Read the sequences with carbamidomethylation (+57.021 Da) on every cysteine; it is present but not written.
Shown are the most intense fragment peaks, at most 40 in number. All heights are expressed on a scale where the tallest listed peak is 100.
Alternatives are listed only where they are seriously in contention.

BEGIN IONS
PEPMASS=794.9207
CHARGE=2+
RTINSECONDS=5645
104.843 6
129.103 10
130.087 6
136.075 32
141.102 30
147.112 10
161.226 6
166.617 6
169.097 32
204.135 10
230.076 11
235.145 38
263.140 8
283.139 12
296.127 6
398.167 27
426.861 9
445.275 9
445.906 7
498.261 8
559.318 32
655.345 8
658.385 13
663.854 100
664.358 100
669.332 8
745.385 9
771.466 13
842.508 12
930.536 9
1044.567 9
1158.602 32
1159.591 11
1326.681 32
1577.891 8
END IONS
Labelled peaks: y1 147.112, y2 204.135, y4 445.275, y5 559.318, y6 658.385, y7 771.466, y8 842.508, y10 1044.567, y11 1158.602, y13 1326.681, y13^2 663.854, y14^2 745.385, b2 263.140, y1-H2O 129.103, y1-NH3 130.087, y13-NH3^2 655.345, a2 235.145, internal-PA-CO 141.102, internal-PA 169.097, internal-ND 230.076, internal-PAN 283.139, internal-PAND 398.167, imm Y 136.075, y13^2+i 664.358
Shortlist:
* VYPANDSALVNQLGK (very high)
Modifications: none
Monoisotopic mass: 1587.8257 Da
Error: +0.7 ppm
Bonds covered: 11 of 14
From protein: NADPH--cytochrome P450 reductase (POR, P16435)
Species: Homo sapiens
Observed mass: 1587.827 Da
Order not fixed by the main ion series: P3-A4, D6-S7, Q12-L13

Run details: Sample from Homo sapiens. Sample conditions: method: Q Exactive, LC-MS/MS. The fragmentation method was HCD.